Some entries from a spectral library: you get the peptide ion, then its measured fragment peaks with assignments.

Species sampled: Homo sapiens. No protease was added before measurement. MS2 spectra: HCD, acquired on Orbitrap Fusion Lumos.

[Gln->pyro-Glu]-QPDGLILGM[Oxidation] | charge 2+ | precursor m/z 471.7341
120.081 (696);
129.102 (212);
132.102 (733);
147.044 (174);
159.076 (397) (y2-CH4SO);
166.053 (533) (y1);
178.220 (183);
181.097 (347) (a2);
199.180 (294);
201.123 (148);
209.092 (592) (b2);
216.123 (248);
217.133 (176);
223.075 (999) (y2);
227.102 (312);
227.175 (329);
245.129 (181);
245.185 (274);
269.082 (172);
270.079 (325);
284.197 (333) (int. GLI);
286.140 (142) (int. DGL);
288.088 (178);
299.082 (142);
323.134 (261);
324.119 (251) (b3);
335.167 (618);
336.158 (412) (y3);
365.641 (162);
376.223 (176);
380.156 (296);
381.140 (776) (b4);
392.174 (402);
415.173 (809);
437.179 (357);
453.181 (142);
466.230 (512) (a5);
494.227 (404) (b5);
549.195 (183);
566.220 (142)
Probability correct: 99%

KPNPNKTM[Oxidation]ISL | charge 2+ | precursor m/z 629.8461
120.081 (98);
127.087 (140);
129.102 (285);
155.082 (125);
171.077 (100);
184.170 (999);
212.102 (97);
219.134 (117) (y2);
226.155 (176) (b2);
322.187 (79) (b3-H2O);
340.198 (158) (b3);
429.224 (95);
432.240 (152);
464.239 (171) (b8++);
474.784 (93);
488.782 (136);
489.281 (191);
506.784 (356);
520.782 (189) (b9++);
529.312 (800);
532.298 (109);
537.242 (155);
542.289 (125);
550.302 (104);
555.293 (88) (b10-H2O++);
564.298 (143) (b10++);
573.301 (117);
580.313 (114);
589.338 (111);
597.846 (688) (prec-CH4SO++);
601.375 (98);
611.357 (101);
620.842 (83) (prec-H2O++);
621.342 (113) (prec-H2O++ 13C);
621.835 (76);
855.490 (81) (y8-CH4SO);
919.492 (206) (y8);
1033.532 (79) (y9);
1066.583 (74) (y10-CH4SO);
1130.587 (126) (y10)
Probability correct: 99%

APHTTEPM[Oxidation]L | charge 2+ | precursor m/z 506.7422
110.071 (332) (immonium H);
129.102 (523);
132.102 (224) (y1);
219.134 (179);
235.119 (270);
245.096 (278);
260.197 (90);
279.137 (172) (y2);
306.156 (96) (b3);
312.192 (155) (y3-CH4SO);
345.664 (158);
358.671 (173) (b7-H2O++);
367.677 (999) (b7++);
376.190 (619) (y3);
381.693 (290);
390.698 (490);
409.194 (150);
431.716 (88);
432.185 (109) (b8-H2O++);
438.727 (179);
440.721 (101);
441.191 (200) (b8++);
450.732 (138);
450.773 (97);
451.194 (107);
465.264 (223);
465.761 (341);
469.205 (213) (int. HTTE);
474.742 (255) (prec-CH4SO++);
497.263 (661);
497.759 (769);
619.284 (313) (b6-H2O);
637.295 (617) (b6);
643.331 (92) (y6-CH4SO);
726.321 (101);
736.306 (278);
754.316 (292);
779.395 (113);
876.447 (352);
881.382 (280) (b8)
Probability correct: 99%

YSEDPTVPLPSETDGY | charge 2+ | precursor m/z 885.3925
136.076 (196) (immonium Y);
178.217 (121);
181.097 (143) (int. PT-H2O);
182.081 (121) (y1);
183.149 (85) (int. PL-CO);
185.092 (89) (int. PS);
199.108 (80) (int. PT);
211.143 (94) (int. PL);
239.103 (125) (y2);
251.102 (89) (b2);
280.165 (216) (int. PTV-H2O);
296.124 (201) (int. DPT-H2O);
298.176 (132) (int. PTV);
314.134 (223) (int. DPT);
332.109 (106) (int. SED);
397.172 (72);
415.182 (113) (int. PSET);
433.245 (82);
455.176 (68) (y4);
461.239 (71);
495.170 (200) (b4);
512.201 (69);
524.273 (71) (int. PLPSE);
530.210 (321) (int. PSETD);
549.219 (63);
560.235 (85);
569.222 (82);
587.230 (79) (int. PSETDG);
611.266 (129);
629.279 (66);
675.264 (83) (b6-H2O);
705.313 (65);
740.346 (176);
750.293 (201) (y7-H2O);
768.304 (999) (y7);
774.331 (191) (b7-H2O);
792.340 (432) (b7);
881.387 (118) (y8);
960.430 (60) (y9-H2O);
978.440 (597) (y9)
Probability correct: 99%

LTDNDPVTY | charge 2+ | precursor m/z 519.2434
129.102 (65);
136.076 (378) (immonium Y);
157.097 (368);
165.055 (360);
169.134 (118);
182.081 (999) (y1);
187.144 (85) (a2);
197.128 (129) (b2-H2O);
205.101 (373);
215.139 (103) (b2);
226.155 (64);
233.095 (105);
237.123 (95);
265.118 (109) (y2-H2O);
280.165 (66) (int. PVT-H2O);
283.129 (819) (y2);
298.176 (115) (int. PVT);
299.061 (172);
345.104 (81) (int. DND);
348.122 (70);
397.718 (82);
440.261 (121);
446.152 (139) (int. TDND);
454.258 (85);
461.240 (102) (y4-H2O);
463.255 (189);
507.328 (75);
508.332 (103);
513.230 (73);
524.198 (103);
541.225 (116) (b5-H2O);
559.236 (419) (b5);
623.359 (81);
642.273 (96);
656.289 (125) (b6);
688.403 (219);
689.406 (396);
755.357 (243) (b7);
794.428 (79);
804.436 (105)
Probability correct: 99%

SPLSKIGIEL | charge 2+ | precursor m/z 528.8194
132.102 (227) (y1);
157.097 (331) (a2);
183.149 (63) (int. PL-CO);
185.092 (234) (b2);
197.129 (142);
211.144 (49) (int. PL);
215.139 (74);
243.134 (907) (y2-H2O);
261.145 (102) (y2);
298.176 (85) (b3);
341.697 (50);
373.183 (63);
374.229 (38) (y3);
384.753 (52);
419.756 (41);
442.303 (36) (int. LSKI);
449.274 (52);
463.271 (42) (b9++);
476.297 (48) (y9-H2O++);
485.303 (295) (y9++);
499.324 (76);
519.814 (38) (prec-H2O++);
544.335 (45) (y5);
555.325 (40);
583.320 (261);
612.408 (80);
626.387 (43) (b6);
628.367 (70);
654.394 (169);
672.430 (98) (y6);
682.389 (999);
741.452 (105) (y7-H2O);
759.462 (490) (y7);
767.478 (207);
795.473 (568);
812.445 (36);
854.534 (37) (y8-H2O);
872.546 (386) (y8);
896.522 (39);
924.515 (235)
Probability correct: 99%